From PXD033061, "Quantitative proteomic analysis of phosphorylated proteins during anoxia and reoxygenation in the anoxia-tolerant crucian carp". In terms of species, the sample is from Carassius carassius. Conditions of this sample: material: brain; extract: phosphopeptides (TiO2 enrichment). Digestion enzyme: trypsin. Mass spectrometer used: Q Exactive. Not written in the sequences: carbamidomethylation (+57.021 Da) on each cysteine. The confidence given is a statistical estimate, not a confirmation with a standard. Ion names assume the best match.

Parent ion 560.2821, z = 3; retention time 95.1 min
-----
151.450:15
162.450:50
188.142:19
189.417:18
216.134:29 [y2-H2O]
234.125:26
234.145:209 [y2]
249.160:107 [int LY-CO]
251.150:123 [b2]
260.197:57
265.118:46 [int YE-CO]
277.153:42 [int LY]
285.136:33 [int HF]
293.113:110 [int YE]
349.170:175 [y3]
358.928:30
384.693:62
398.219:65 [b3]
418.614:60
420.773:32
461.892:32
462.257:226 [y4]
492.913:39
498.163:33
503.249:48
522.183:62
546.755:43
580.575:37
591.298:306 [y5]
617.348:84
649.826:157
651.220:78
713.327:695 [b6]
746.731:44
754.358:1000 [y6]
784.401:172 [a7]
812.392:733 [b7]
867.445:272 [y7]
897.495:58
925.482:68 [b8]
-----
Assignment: IHFEEGVLYEIDSK 99%
Modifications: none
Chemical formula: C77H115N17O25
Calculated mass: 1677.8250 Da
Cleavages seen: 9 of 13
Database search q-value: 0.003